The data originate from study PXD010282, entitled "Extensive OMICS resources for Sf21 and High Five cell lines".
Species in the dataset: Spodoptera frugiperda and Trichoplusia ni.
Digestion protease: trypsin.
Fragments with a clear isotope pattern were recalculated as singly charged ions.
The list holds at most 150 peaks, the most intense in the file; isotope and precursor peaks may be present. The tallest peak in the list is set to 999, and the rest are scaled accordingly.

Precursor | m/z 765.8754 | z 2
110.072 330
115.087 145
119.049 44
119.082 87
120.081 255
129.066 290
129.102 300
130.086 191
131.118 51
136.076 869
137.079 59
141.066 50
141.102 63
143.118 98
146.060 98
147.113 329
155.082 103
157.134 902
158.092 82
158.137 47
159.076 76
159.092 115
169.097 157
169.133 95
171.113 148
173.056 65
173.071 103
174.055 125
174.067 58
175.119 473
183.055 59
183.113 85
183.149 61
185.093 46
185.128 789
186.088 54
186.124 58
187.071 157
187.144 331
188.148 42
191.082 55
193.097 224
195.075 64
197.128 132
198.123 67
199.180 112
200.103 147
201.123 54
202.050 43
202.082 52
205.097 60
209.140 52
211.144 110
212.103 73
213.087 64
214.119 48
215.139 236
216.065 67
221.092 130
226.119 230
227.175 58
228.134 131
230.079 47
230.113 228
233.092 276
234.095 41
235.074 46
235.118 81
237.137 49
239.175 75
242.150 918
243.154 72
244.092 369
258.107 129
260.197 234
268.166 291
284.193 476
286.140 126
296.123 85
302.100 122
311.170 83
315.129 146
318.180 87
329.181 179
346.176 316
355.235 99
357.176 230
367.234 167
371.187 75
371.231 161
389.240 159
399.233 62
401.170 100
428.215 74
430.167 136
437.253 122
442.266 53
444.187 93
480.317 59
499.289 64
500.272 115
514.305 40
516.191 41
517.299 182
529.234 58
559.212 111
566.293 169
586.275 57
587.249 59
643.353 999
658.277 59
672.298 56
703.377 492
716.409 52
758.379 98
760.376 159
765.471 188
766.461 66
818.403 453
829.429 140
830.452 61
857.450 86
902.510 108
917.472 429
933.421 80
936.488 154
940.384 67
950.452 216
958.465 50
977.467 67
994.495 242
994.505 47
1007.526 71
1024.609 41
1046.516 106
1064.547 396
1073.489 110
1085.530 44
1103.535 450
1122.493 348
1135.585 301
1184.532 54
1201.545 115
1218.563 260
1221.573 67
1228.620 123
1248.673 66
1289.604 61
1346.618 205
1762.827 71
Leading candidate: LAGADGEVDWQELK
Conf.: confident, 99%
PTMs: none
Chemical formula: C67H103N17O24
Monoisotopic mass: 1529.7362 Da
Cleavages seen: 12 of 13
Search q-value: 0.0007
Observed mass: 1529.736 Da
Stretches of unproven order: L1-A2
Marked peaks:
129.10 → y1-H2O
130.09 → y1-NH3
147.11 → y1
157.13 → a2
158.14 → a2 13C
159.09 → immonium W
185.13 → b2
200.10 → AGA internal
242.15 → b3
243.15 → b3 13C
244.09 → GAD internal
260.20 → y2
286.14 → GEV internal
302.10 → DGE internal
315.13 → AGAD internal
371.23 → y3-H2O
389.24 → y3
401.17 → DGEV internal
428.22 → b5
444.19 → WQE internal
499.29 → y4-H2O
500.27 → y4-NH3
517.30 → y4
559.21 → DWQE internal
703.38 → y5
818.40 → y6
917.47 → y7
1046.52 → y8
1085.53 → y9-H2O
1103.54 → y9
1201.55 → y10-NH3
1218.56 → y10
1289.60 → y11
1346.62 → y12